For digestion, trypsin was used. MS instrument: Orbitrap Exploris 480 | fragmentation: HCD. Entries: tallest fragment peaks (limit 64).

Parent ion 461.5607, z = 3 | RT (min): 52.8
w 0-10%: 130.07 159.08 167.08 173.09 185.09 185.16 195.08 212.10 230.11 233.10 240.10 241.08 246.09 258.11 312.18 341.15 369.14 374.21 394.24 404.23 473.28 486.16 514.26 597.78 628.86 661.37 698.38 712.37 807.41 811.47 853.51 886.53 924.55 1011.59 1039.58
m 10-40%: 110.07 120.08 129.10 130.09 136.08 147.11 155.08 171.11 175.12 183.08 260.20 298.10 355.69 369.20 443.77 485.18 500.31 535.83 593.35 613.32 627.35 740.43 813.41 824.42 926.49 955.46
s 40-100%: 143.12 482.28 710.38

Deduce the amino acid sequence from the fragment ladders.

The precursor ion at m/z 461.5607 carries charge 3+, so its neutral mass is 1381.660 Da.

y ladder as read from the C-terminus, with water plus a proton (19.018) as the base:
y1 175.12: +156.10 = R
y2 312.18: +137.06 = H
y3 369.20: +57.02 = G
y4 482.28: +113.08 = L/I
y5 613.32: +131.04 = M
y6 710.38: +97.06 = P
y7 824.42: +114.04 = N
y8 955.46: +131.04 = M
Intact peptide (MH+) less the final y ion: 427.21 = unidentified residues

The steps fix [gap 427.21]MNPMLGHR, where a mass stands for residues that they leave open. I and L are not distinguished.

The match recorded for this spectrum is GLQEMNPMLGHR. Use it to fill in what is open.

GLQE weighs 427.207, for the gap of 427.21.
Its calculated mass is 1381.659 Da, and the precursor gives 1381.660.

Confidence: 99%
Fragment annotation:
H immonium	110.07
a2	143.12
b2	171.11
y1	175.12
NP internal	212.10
QE-CO internal	230.11
QE-H2O internal	240.10
MN internal	246.09
QE internal	258.11
y2	312.18
y6 2+	355.69
y3	369.20
y4	482.28
y10-H2O 2+	597.78
y5	613.32
y6	710.38
y7	824.42
y8	955.46